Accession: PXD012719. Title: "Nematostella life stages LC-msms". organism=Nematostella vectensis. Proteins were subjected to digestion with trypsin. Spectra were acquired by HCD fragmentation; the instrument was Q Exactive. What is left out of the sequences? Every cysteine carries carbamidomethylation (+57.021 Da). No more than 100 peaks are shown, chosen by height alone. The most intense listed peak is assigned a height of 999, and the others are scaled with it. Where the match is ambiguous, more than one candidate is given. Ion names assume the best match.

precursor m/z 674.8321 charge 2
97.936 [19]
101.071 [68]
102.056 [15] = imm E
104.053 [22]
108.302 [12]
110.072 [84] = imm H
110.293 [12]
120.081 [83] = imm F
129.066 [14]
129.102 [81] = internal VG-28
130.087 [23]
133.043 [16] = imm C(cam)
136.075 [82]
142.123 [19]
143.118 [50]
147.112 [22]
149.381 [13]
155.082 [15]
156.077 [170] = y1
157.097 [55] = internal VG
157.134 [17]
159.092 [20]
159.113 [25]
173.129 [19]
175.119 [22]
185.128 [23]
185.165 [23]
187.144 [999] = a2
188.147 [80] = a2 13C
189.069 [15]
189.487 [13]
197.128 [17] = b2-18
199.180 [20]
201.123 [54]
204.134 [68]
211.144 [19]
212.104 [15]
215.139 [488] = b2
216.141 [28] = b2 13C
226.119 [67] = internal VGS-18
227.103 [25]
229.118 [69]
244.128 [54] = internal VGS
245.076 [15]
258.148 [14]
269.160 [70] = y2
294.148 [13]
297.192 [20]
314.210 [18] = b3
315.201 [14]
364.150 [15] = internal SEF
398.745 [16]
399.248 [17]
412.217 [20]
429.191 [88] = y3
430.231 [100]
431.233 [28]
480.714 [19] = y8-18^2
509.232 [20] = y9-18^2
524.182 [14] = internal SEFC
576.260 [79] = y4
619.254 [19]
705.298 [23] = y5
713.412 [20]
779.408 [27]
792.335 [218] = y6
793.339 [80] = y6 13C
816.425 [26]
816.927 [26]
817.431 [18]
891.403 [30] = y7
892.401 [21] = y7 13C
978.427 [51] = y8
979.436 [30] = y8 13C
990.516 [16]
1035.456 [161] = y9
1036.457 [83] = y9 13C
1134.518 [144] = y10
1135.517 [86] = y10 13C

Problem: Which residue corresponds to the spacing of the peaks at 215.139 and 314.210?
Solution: The peaks are 99.071 apart, matching valine (V) with residue mass 99.068.

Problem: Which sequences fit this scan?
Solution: TIVGSVSEFCLH [very high, 99%]

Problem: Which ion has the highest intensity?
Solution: The peak at m/z 187.144 belongs to a2, i.e. the first 2 residues (TI), charge 1+, minus CO.

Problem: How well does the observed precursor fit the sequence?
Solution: Computed m/z 674.8319, giving +0.3 ppm error.